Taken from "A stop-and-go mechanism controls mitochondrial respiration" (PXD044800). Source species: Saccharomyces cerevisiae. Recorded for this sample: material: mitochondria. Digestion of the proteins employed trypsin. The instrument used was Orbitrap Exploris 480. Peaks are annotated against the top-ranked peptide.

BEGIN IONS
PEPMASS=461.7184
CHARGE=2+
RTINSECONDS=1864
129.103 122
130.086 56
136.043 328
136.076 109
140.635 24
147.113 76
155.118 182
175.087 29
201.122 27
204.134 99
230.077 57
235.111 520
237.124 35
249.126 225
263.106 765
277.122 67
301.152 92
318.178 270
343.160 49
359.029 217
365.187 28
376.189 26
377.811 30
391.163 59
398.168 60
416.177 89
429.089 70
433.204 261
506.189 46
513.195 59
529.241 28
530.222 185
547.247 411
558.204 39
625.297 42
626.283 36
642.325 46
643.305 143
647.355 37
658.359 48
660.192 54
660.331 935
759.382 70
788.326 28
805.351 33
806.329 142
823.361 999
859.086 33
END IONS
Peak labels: [(129.103, "y1-H2O"), (130.086, "y1-NH3"), (147.113, "y1"), (204.134, "y2"), (230.077, "ND internal"), (235.111, "a2"), (249.126, "M(diox)L-CO internal"), (263.106, "b2"), (277.122, "M(diox)L internal"), (301.152, "y3-NH3"), (318.178, "y3"), (343.160, "LND internal"), (376.189, "b3"), (391.163, "M(diox)LN internal"), (416.177, "y4-NH3"), (433.204, "y4"), (506.189, "M(diox)LND internal"), (529.241, "y5-H2O"), (530.222, "y5-NH3"), (547.247, "y5"), (642.325, "y6-H2O"), (643.305, "y6-NH3"), (660.331, "y6"), (805.351, "y7-H2O"), (806.329, "y7-NH3"), (823.361, "y7")]
Suggested sequence: VM(diox)LNDNGK
Estimated probability: 90%
Modified residues: dioxidation on M2
Chemical formula: C36H63N11O15S
Calculated mass: 921.4226 Da
Share of listed intensity explained: 79%
Bond coverage: 7 of 7
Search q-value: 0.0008
From protein: Mitochondrial inner membrane m-AAA protease component YTA12 (YTA12, P40341)
Position in protein: 234-241
Precursor neutral mass: 921.422 Da
Residues the ladder does not order: none